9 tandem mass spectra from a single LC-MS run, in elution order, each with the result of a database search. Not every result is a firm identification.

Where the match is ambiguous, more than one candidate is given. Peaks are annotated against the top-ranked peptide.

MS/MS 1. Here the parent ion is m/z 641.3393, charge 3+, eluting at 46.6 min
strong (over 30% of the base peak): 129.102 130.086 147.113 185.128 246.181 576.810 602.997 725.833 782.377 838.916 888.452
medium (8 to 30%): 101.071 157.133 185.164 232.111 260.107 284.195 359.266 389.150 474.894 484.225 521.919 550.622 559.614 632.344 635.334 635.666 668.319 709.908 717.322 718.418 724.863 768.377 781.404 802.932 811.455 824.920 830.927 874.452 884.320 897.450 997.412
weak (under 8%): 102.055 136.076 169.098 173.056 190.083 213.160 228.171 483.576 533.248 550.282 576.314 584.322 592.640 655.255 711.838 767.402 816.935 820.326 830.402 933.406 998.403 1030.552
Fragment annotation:
m/z 838.916: b15²⁺
m/z 725.833: b13²⁺
m/z 147.113: y1
m/z 782.377: b14²⁺
m/z 888.452: b16²⁺
m/z 602.997: y16³⁺
m/z 129.102: y1-H2O
m/z 246.181: y2
m/z 130.086: y1-NH3
m/z 635.666: parent-NH3³⁺
m/z 811.455: y14²⁺
m/z 718.418: y12²⁺
m/z 709.908: y12-NH3²⁺
m/z 101.071: imm(Q)
m/z 635.334: parent-H2O³⁺
m/z 185.164: internal LV-CO
m/z 802.932: y14-NH3²⁺
m/z 359.266: y3
m/z 717.322: b13-NH3²⁺
m/z 173.056: b2
m/z 228.171: y2-H2O
m/z 830.402: b15-NH3²⁺
m/z 102.055: imm(E)
m/z 169.098: internal PA
m/z 213.160: internal LV
Top candidate: N[+0.9840]GQGEPARVRC[+57.0215]SHLLVK - highly likely
Elemental formula: C80H136N28O25S
Calculated mass: 1920.9952 Da
Organism: Homo sapiens

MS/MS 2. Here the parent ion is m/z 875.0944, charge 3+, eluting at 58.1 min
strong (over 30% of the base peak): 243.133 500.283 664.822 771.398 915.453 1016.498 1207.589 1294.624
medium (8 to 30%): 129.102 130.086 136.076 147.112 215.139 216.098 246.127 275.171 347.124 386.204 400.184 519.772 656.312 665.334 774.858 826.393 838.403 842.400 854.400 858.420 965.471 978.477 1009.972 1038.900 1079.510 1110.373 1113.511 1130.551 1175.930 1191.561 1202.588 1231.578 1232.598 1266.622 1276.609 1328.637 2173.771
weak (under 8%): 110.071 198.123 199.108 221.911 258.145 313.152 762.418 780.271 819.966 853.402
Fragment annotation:
m/z 771.398: y7
m/z 915.453: y9
m/z 1294.624: b11
m/z 243.133: b2
m/z 1207.589: b10
m/z 500.283: y4
m/z 664.822: y13²⁺
m/z 1016.498: y10
m/z 215.139: a2
m/z 386.204: y7²⁺
m/z 854.400: b15²⁺
m/z 858.420: y8
m/z 1276.609: b11-H2O
m/z 129.102: y1-H2O
m/z 1328.637: y13
m/z 147.112: y1
m/z 978.477: b8
m/z 216.098: internal QS
m/z 656.312: y13-NH3²⁺
m/z 136.076: imm(Y)
m/z 1266.622: a11
m/z 1231.578: y12
m/z 130.086: y1-NH3
m/z 1113.511: y11-NH3
m/z 1130.551: y11
m/z 275.171: y2
m/z 400.184: internal SPTN
m/z 1009.972: b19-NH3²⁺
m/z 762.418: b6
m/z 199.108: internal PT
m/z 313.152: internal QSP
m/z 258.145: y2-NH3
Top candidate: LEYTVRTDTQSPTNTGSPSSPQQK selected as M+1 - almost certain
Elemental formula: C109H176N32O43
Calculated mass: 2621.2569 Da
Organism: Homo sapiens

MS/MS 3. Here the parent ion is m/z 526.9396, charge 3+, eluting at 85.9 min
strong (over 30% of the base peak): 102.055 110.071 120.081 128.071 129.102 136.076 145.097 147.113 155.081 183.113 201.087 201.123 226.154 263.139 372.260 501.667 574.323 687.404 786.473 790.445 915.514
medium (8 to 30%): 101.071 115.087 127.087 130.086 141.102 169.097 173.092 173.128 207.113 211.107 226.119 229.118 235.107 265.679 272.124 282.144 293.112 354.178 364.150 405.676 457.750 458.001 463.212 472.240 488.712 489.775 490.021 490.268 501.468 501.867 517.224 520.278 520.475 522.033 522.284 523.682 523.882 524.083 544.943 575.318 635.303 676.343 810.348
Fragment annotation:
m/z 136.076: imm(Y)
m/z 372.260: y3
m/z 129.102: y1-H2O
m/z 201.123: a2
m/z 687.404: y6
m/z 102.055: a1
m/z 574.323: y5
m/z 786.473: y7
m/z 147.113: y1
m/z 915.514: y8
m/z 272.124: internal AEA
m/z 130.086: y1-NH3
m/z 364.150: internal EAY
m/z 282.144: b3-H2O
m/z 211.107: b2-H2O
m/z 229.118: b2
Top candidate: EVAEAYEVLSDPKK selected as M+1 - almost certain
Elemental formula: C70H112N16O25
Calculated mass: 1576.7985 Da
Organism: Homo sapiens

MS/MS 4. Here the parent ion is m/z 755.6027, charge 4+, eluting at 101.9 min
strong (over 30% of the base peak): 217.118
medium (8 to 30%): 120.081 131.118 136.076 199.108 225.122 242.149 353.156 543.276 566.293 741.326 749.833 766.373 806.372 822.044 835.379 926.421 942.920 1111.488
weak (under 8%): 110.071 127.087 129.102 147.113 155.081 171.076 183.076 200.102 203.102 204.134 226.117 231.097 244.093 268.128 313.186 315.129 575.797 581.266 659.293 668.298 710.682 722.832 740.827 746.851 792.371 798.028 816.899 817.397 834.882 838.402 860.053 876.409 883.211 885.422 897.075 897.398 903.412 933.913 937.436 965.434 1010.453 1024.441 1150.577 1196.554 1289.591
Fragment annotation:
m/z 242.149: b2
m/z 566.293: y10²⁺
m/z 136.076: imm(Y)
m/z 766.373: y14²⁺
m/z 741.326: y19³⁺
m/z 225.122: b2-NH3
m/z 1111.488: y19²⁺
m/z 926.421: y25³⁺
m/z 129.102: y1-H2O
m/z 110.071: imm(H)
m/z 315.129: internal AQD
m/z 147.113: y1
m/z 885.422: y16²⁺
m/z 313.186: b3
m/z 860.053: y23³⁺
m/z 817.397: y15²⁺+i
m/z 965.434: y17²⁺
m/z 798.028: y21³⁺
m/z 1289.591: y23²⁺
m/z 816.899: y15²⁺
m/z 204.134: y2
m/z 244.093: internal DAG
m/z 1196.554: y21²⁺
m/z 876.409: y16-H2O²⁺
m/z 581.266: y6-NH3
Top candidate: LQAQDAGIYEC[+57.0215]HTPSTDTRYLGSYSGK selected as M+1 - highly likely
Elemental formula: C129H196N36O46S
Calculated mass: 3017.3825 Da
Organism: Homo sapiens

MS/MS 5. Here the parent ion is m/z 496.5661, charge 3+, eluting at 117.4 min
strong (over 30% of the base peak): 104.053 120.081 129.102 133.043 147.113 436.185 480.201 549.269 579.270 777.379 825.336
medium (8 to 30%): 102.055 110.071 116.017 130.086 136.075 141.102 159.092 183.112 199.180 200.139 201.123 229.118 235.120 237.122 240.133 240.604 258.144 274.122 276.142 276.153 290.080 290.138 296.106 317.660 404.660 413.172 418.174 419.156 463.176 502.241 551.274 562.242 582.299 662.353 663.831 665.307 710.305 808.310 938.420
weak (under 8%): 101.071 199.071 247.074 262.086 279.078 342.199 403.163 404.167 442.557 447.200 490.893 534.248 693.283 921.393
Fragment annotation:
m/z 436.185: y3
m/z 825.336: b6
m/z 549.269: y4
m/z 129.102: y1-H2O
m/z 480.201: b3
m/z 133.043: a1
m/z 147.113: y1
m/z 579.270: b4
m/z 777.379: y6
m/z 104.053: imm(M)
m/z 663.831: y10²⁺
m/z 662.353: y5
m/z 130.086: y1-NH3
m/z 136.075: imm(Y)
m/z 551.274: a4
m/z 808.310: b6-NH3
m/z 296.106: a2
m/z 413.172: b6²⁺
m/z 938.420: b7
m/z 258.144: y2-H2O
m/z 582.299: y9²⁺
m/z 290.080: internal C[+57.0215]E
m/z 562.242: b4-NH3
m/z 240.604: b3²⁺
m/z 463.176: b3-NH3
m/z 201.123: internal DL-CO
m/z 102.055: imm(E)
m/z 276.153: y2
m/z 404.660: b6-NH3²⁺
m/z 710.305: b5
m/z 419.156: y3-NH3
m/z 418.174: y3-H2O
m/z 229.118: internal DL
m/z 502.241: internal RVMD
m/z 290.138: b4²⁺
m/z 274.122: internal IC[+57.0215]
m/z 262.086: internal C[+57.0215]E-CO
m/z 921.393: b7-NH3
m/z 404.167: b6-H2O²⁺
m/z 403.163: internal IC[+57.0215]E
m/z 247.074: internal MD
m/z 342.199: internal DLI
m/z 693.283: b5-NH3
Top candidate: C[+57.0215]YRVMDLIC[+57.0215]EK selected as M+1 - almost certain
Elemental formula: C62H103N17O19S3
Calculated mass: 1485.6778 Da
Organism: Homo sapiens

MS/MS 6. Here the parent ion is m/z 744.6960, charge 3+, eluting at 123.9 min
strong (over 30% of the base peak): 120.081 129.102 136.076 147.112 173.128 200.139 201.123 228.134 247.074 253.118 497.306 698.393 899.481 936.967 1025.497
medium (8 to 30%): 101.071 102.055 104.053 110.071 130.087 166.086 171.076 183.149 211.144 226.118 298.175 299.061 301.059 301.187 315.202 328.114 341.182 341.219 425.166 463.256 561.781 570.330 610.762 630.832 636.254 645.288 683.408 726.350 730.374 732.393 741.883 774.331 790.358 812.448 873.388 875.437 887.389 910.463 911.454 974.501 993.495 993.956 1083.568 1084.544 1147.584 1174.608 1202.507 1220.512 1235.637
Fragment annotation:
m/z 899.481: y9
m/z 129.102: y1-H2O
m/z 497.306: y5
m/z 147.112: y1
m/z 936.967: y19²⁺
m/z 247.074: b2
m/z 1220.512: b12
m/z 812.448: y8
m/z 683.408: y7
m/z 130.087: y1-NH3
m/z 1202.507: b12-H2O
m/z 104.053: imm(M)
m/z 301.187: y3
m/z 610.762: b12²⁺
m/z 102.055: imm(E)
Top candidate: MDISEGRSAADSISESVPVGPK - highly likely
Elemental formula: C92H154N26O36S
Calculated mass: 2231.0740 Da
Organism: Homo sapiens

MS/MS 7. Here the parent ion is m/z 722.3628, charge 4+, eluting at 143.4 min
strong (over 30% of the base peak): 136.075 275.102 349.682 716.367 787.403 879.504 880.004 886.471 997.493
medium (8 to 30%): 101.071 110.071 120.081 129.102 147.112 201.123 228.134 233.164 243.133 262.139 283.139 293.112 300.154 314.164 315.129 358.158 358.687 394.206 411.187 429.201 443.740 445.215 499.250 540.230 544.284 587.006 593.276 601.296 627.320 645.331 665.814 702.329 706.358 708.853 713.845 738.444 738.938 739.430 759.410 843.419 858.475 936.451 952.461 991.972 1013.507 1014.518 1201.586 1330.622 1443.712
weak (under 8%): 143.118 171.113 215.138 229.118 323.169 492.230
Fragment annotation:
m/z 787.403: b8
m/z 997.493: y9
m/z 716.367: b7
m/z 349.682: b7-H2O²⁺
m/z 886.471: b9
m/z 1201.586: y11
m/z 394.206: b8²⁺
m/z 499.250: y9²⁺
m/z 120.081: imm(F)
m/z 593.276: y5
m/z 314.164: b6-H2O²⁺
m/z 627.320: b6-H2O
m/z 759.410: a8
m/z 243.133: internal LE
m/z 645.331: b6
m/z 129.102: y1-H2O
m/z 358.687: b7²⁺
m/z 101.071: imm(Q)
m/z 713.845: y13-NH3²⁺
m/z 1330.622: y12
m/z 858.475: a9
m/z 147.112: y1
m/z 315.129: internal QAD
m/z 544.284: b5
m/z 228.134: internal VQ
m/z 262.139: y2
m/z 201.123: internal VT
m/z 358.158: internal DLE
m/z 936.451: y17²⁺
m/z 601.296: y11²⁺
m/z 843.419: y7
m/z 991.972: y18-NH3²⁺
m/z 110.071: imm(H)
m/z 443.740: b9²⁺
m/z 445.215: b4
m/z 1443.712: y13
m/z 300.154: internal ADL
m/z 665.814: y12²⁺
m/z 706.358: y6
m/z 323.169: b6²⁺
m/z 143.118: internal AV-CO
m/z 215.138: internal IT
m/z 229.118: internal DL
m/z 171.113: internal AV
m/z 492.230: y4
Top candidate: RSNSVTAAVQADLELEGFPGHITTEDK selected as M+1 - almost certain
Elemental formula: C123H197N35O45
Calculated mass: 2884.4203 Da
Organism: Homo sapiens

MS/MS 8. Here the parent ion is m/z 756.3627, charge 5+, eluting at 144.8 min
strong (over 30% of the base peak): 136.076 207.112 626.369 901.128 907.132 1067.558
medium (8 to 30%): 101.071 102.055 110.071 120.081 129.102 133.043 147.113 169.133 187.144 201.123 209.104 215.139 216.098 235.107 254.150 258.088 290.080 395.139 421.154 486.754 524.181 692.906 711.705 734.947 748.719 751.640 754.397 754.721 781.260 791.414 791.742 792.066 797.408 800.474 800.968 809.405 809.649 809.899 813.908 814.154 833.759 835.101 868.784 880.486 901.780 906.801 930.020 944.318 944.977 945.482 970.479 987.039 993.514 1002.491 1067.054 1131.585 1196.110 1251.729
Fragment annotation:
m/z 136.076: imm(Y)
m/z 207.112: a2
m/z 907.132: y23³⁺+i
m/z 1067.558: y18²⁺+i
m/z 880.486: y15²⁺
m/z 797.408: y20³⁺
m/z 835.101: y21³⁺
m/z 129.102: y1-H2O
m/z 944.318: b7
m/z 133.043: imm(C(cam))
m/z 906.801: y23³⁺
m/z 692.906: y12²⁺
m/z 987.039: y17²⁺
m/z 524.181: b4
m/z 1067.054: y18²⁺
m/z 395.139: b3
m/z 754.397: y19³⁺
m/z 147.113: y1
m/z 930.020: y16²⁺
m/z 781.260: b6
m/z 235.107: b2
m/z 868.784: y22³⁺
m/z 711.705: y18³⁺
m/z 101.071: imm(Q)
m/z 421.154: internal PC[+57.0215]Y
m/z 800.474: y14²⁺
m/z 102.055: imm(E)
Top candidate: AYC[+57.0215]EPC[+57.0215]YINTLEQC[+57.0215]NVC[+57.0215]SKPIMERILRATGK selected as M+3 - about even; or AYC[+57.0215]EPC[+57.0215]YINTLEQ[+0.9840]C[+57.0215]NVC[+57.0215]SKPIMERILRATGK selected as M+2 - less likely; or AYC[+57.0215]EPC[+57.0215]YIN[+0.9840]TLEQC[+57.0215]NVC[+57.0215]SKPIMERILRATGK selected as M+2 - less likely; or AYC[+57.0215]EPC[+57.0215]YINTLEQC[+57.0215]N[+0.9840]VC[+57.0215]SKPIMERILRATGK selected as M+2 - less likely
Organism: Homo sapiens

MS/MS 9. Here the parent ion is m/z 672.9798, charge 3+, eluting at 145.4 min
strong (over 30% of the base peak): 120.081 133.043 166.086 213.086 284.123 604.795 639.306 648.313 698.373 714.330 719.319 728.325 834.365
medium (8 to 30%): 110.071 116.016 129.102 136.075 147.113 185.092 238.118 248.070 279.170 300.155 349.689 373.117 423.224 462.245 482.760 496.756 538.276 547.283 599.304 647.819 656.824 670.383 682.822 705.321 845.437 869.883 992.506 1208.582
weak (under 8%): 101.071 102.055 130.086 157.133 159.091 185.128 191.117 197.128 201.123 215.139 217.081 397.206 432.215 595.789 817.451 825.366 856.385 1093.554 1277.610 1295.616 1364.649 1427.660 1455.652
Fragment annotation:
m/z 120.081: imm(F)
m/z 213.086: internal PD
m/z 604.795: b10²⁺
m/z 166.086: y1
m/z 284.123: internal PDA
m/z 834.365: b14²⁺
m/z 728.325: b12²⁺
m/z 698.373: b6
m/z 648.313: b11²⁺
m/z 639.306: b11-H2O²⁺
m/z 719.319: b12-H2O²⁺
m/z 133.043: imm(C(cam))
m/z 845.437: b7
m/z 279.170: y2
m/z 599.304: b5
m/z 869.883: b15²⁺
m/z 110.071: imm(H)
m/z 423.224: b7²⁺
m/z 992.506: b8
m/z 496.756: b8²⁺
m/z 136.075: imm(Y)
m/z 373.117: internal C[+57.0215]PD
m/z 185.092: internal PD-CO
m/z 349.689: b6²⁺
m/z 1208.582: b10
m/z 538.276: b9-H2O²⁺
m/z 300.155: b5²⁺
m/z 547.283: b9²⁺
m/z 248.070: internal SC[+57.0215]
m/z 462.245: b4
m/z 1455.652: b12
m/z 1295.616: b11
m/z 1277.610: b11-H2O
m/z 595.789: b10-H2O²⁺
m/z 157.133: internal AL-CO
m/z 217.081: internal TD
m/z 1093.554: b9
m/z 185.128: internal AL
m/z 825.366: b14-H2O²⁺
m/z 397.206: internal PDAL
Top candidate: YRAAHVFFTDSC[+57.0215]PDALF - almost certain
Elemental formula: C93H129N23O26S
Calculated mass: 2015.9200 Da
Organism: Homo sapiens

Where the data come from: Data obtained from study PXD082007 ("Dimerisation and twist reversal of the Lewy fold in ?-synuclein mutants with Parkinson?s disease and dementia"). Species sampled: Homo sapiens. Sample conditions: material: brain; extract: sarkosyl-insoluble fraction; method: label-free LC-MS/MS, Q Exactive Plus. Peptides were generated by digestion with trypsin. Precursor fragmentation: HCD.